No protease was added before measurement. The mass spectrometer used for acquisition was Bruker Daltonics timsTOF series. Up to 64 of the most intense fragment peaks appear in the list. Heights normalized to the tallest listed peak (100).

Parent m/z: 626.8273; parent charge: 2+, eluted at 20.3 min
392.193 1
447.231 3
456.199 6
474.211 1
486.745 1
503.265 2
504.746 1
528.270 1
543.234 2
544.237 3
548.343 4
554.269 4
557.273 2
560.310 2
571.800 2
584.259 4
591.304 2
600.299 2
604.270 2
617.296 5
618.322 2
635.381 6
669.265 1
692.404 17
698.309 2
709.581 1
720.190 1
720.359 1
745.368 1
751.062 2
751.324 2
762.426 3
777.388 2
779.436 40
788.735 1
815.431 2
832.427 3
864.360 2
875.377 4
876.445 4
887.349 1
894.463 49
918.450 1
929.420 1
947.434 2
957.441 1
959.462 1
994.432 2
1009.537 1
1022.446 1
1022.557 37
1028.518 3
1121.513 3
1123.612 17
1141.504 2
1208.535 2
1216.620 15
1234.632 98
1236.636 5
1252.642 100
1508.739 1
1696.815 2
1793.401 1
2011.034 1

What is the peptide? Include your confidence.
ETKDSGSFLLR (99%)

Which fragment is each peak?
456.199 is b4-H2O, 474.211 is b4, 503.265 is y9-NH3(2+), 543.234 is b5-H2O, 548.343 is y4, 618.322 is p-NH3(2+), 635.381 is y5, 692.404 is y6, 779.436 is y7, 876.445 is y8-H2O, 894.463 is y8, 947.434 is b9-H2O, 1022.557 is y9, 1123.612 is y10, 1252.642 is p